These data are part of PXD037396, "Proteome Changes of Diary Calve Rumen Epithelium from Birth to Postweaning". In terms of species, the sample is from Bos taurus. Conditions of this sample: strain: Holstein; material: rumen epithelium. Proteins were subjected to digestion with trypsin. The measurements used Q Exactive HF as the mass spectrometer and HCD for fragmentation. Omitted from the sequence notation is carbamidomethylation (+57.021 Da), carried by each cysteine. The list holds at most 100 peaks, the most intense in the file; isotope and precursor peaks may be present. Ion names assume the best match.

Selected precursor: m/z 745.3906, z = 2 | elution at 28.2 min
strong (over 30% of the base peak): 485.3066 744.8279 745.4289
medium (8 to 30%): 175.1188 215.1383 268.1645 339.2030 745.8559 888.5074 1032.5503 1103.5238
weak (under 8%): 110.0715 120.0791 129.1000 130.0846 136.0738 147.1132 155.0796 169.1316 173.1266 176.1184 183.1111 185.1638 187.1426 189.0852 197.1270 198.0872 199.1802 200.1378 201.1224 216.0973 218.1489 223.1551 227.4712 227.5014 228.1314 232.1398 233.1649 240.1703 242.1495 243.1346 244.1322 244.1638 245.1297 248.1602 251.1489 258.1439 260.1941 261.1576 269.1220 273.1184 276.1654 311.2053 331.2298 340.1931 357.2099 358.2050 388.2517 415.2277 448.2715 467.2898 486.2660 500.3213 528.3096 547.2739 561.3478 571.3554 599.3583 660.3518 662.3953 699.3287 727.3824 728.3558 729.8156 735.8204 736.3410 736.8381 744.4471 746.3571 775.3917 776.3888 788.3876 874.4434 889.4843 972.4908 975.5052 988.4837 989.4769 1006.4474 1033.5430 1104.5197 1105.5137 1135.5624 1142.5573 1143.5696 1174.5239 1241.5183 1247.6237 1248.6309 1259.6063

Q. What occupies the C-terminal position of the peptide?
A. Lysine (K).

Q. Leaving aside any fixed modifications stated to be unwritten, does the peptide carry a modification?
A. No, nothing to report.

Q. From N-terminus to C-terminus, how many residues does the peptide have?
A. 14 amino acid residues.

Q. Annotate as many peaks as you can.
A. [(129.1000, "y1-H2O+"), (130.0846, "y1-NH3+"), (147.1132, "y1+"), (215.1383, "a2+"), (243.1346, "b2+"), (260.1941, "y2+"), (448.2715, "y4+"), (561.3478, "y5+"), (662.3953, "y6+"), (699.3287, "b7+"), (888.5074, "y8+"), (1032.5503, "y10+"), (1143.5696, "b11+"), (1247.6237, "y12+"), (1248.6309, "y12+ isotope")]

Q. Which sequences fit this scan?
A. LESQGSPETLTSLK
Confidence: 0.99

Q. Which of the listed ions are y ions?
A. y1, y2, y4, y5, y6, y8, y10 and y12.

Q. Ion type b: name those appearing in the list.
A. b2, b7 and b11.

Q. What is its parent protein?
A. Very-long-chain (3R)-3-hydroxyacyl-CoA dehydratase 3 (HACD3, A7YY55), residues 133 to 146.